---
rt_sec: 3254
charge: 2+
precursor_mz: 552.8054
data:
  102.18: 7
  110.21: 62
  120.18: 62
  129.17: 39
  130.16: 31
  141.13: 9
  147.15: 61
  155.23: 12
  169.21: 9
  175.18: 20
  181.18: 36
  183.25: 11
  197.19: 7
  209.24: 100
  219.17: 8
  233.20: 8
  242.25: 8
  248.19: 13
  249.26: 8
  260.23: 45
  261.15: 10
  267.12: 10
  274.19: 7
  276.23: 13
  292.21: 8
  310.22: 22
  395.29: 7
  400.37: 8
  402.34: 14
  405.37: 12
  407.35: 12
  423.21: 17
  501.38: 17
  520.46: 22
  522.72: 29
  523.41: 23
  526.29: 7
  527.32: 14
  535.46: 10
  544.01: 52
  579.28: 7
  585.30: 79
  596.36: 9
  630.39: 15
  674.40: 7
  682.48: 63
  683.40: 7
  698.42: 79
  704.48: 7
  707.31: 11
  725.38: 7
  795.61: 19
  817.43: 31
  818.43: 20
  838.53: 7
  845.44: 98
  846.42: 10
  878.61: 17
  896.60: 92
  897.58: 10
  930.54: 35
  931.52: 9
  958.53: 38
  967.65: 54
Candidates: {"[Delta:H(2)C(2)]-REGTDLFLK": "50%"}
Measured neutral mass: 1103.596 Da
Peak annotations: 147.15 (y1), 260.23 (y2), 407.35 (y3), 520.46 (y4), 183.25 (b1), 585.30 (b5), 698.42 (b6), 845.44 (b7), 423.21 (b7^2+), 958.53 (b8), 129.17 (y1-H2O), 242.25 (y2-H2O), 155.23 (a1), 544.01 (parent-H2O^2+), 120.18 (immonium F), 846.42 (b7 13C)

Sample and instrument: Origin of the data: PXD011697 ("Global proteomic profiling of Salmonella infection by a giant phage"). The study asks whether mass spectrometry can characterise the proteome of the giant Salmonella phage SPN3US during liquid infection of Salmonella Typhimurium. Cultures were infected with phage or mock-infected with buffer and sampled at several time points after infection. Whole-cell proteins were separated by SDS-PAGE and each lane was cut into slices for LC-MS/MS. Cells pelleted, boiled in SDS buffer, separated on 12% SDS-PAGE, each lane cut into six slices, reduced (TCEP), alkylated (iodoacetamide), trypsin digested in gel; HPLC-ESI-MS/MS on Orbitrap Fusion Lumos. Sample details: organism: Salmonella enterica serovar Typhimurium; material: cells; medium: M9CA medium with glucose. The proteins had been digested by trypsin. The instrument was Orbitrap Fusion Lumos. The fragment scans are low resolution (about ±0.5 m/z).